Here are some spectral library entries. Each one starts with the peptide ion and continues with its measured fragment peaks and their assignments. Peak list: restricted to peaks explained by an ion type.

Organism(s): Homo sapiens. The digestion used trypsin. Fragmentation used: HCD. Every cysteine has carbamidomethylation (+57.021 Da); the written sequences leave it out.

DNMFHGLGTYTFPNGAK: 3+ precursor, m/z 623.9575
110.071 9 imm H
120.081 31 imm F
129.102 5 y1-H2O+
136.075 45 imm Y
147.112 3 y1+
201.122 4 y2-NH3+
212.066 3 b2-H2O+
230.077 19 b2+
275.170 11 y3+
317.169 3 y6++
340.160 8 internal PNGA
361.116 3 b3+
486.266 100 y5+
633.333 37 y6+
681.849 4 y13++
702.274 7 b6+
734.380 52 y7+
812.392 4 y15-NH3++
815.353 9 b7+
872.368 11 b8+
897.449 5 y8+
955.400 20 b9-H2O+
973.414 9 b9+
1055.505 4 y10+
1118.459 4 b10-H2O+
1219.518 4 b11-H2O+
1220.506 8 b11-NH3+
ID confidence: very high, 99%